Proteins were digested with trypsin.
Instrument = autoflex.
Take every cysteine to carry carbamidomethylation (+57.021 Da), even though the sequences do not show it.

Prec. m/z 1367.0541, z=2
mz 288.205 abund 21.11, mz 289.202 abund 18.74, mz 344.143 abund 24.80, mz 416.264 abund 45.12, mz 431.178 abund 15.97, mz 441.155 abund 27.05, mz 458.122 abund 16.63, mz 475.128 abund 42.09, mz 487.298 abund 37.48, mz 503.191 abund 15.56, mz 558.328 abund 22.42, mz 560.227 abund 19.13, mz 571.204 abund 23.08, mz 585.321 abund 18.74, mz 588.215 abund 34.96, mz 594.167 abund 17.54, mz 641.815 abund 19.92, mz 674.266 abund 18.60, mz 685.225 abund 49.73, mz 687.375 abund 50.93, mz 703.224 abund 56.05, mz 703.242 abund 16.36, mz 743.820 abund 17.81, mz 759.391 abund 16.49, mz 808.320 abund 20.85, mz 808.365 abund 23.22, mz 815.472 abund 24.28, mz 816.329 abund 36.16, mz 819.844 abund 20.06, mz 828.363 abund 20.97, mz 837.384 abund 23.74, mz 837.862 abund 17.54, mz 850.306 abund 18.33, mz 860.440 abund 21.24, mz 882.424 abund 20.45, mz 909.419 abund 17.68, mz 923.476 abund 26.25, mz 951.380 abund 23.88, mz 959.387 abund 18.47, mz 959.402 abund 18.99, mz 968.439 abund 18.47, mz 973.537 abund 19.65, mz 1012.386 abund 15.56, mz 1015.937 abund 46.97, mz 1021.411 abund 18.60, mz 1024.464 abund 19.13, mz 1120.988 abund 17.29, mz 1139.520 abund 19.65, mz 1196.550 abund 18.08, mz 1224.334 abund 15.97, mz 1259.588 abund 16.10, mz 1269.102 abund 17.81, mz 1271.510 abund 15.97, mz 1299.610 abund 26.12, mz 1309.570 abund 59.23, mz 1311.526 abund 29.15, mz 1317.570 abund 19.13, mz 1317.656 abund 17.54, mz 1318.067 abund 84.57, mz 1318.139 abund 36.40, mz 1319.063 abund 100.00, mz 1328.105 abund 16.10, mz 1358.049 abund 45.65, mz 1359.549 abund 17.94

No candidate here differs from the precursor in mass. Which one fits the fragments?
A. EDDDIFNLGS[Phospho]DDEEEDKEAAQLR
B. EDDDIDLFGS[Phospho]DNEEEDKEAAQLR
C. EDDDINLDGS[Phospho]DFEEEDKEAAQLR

B: EDDDIDLFGS[Phospho]DNEEEDKEAAQLR. The b and y ion matches total 8 for A, 12 for B and 8 for C.

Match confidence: 99%
Ions assigned:
| m/z | ion |
|---|---|
| 1318.067 | precursor-98^2 |
| 687.375 | y6 |
| 685.225 | b6-18 |
| 1015.937 | y17^2 |
| 1358.049 | precursor-18^2 |
| 416.264 | y3 |
| 475.128 | b4 |
| 487.298 | y4 |
| 816.329 | b7 |
| 588.215 | b5 |
| 1299.610 | y11-18 |
| 344.143 | int. DDI |
| 815.472 | y7 |
| 808.365 | y14-98^2 |
| 558.328 | y5 |
| 288.205 | y2 |
| 1024.464 | y18-98^2 |
| 959.402 | y16^2 |
| 1120.988 | y19-18^2 |
| 703.242 | b6 |
| 1271.510 | b22-17^2 |